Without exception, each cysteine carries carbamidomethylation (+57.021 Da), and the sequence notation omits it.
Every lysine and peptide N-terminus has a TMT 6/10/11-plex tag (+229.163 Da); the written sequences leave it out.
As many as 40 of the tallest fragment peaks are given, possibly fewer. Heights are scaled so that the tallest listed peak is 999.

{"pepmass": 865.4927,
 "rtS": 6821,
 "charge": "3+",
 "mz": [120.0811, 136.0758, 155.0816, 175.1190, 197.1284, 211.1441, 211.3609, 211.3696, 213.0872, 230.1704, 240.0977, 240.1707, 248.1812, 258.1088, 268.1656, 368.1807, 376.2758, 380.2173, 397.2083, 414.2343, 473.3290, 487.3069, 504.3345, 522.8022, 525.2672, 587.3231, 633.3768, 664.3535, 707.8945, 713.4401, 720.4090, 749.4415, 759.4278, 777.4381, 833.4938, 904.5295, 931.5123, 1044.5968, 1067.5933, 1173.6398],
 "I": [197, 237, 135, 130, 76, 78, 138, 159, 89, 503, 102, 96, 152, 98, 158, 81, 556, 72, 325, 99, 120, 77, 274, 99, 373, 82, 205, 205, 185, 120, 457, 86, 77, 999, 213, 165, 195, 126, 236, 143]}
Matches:
* SM[Oxidation]VTLPGLEQLIYAISEQK | 99%
Intensity explained: 78%
Backbone bonds with an ion: 12 of 18
Neutral mass: 2593.456 Da
Identified fragments: 136.08 is imm Y, 155.08 is internal PG, 211.14 is internal LP, 230.17 is whole tag, 240.10 is internal EQ-H2O, 258.11 is internal EQ, 268.17 is internal LPG, 376.28 is y1, 397.21 is internal PGLE, 487.31 is y2-NH3, 504.33 is y2, 525.27 is internal PGLEQ, 633.38 is y3, 664.35 is b4, 713.44 is b5-CH4SO, 720.41 is y4, 749.44 is a5, 759.43 is b5-H2O, 777.44 is b5, 833.49 is y5, 904.53 is y6, 931.51 is b7, 1044.60 is b8, 1067.59 is y7, 1173.64 is b9

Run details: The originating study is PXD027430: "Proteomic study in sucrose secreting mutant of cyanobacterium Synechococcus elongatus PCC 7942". Material from Synechococcus elongatus PCC 7942 = FACHB-805 was analysed. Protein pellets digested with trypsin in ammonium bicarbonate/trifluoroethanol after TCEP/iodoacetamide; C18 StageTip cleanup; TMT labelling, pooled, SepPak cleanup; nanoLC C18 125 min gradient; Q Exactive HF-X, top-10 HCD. Sample details: strain: PCC 7942. The sample was digested using trypsin.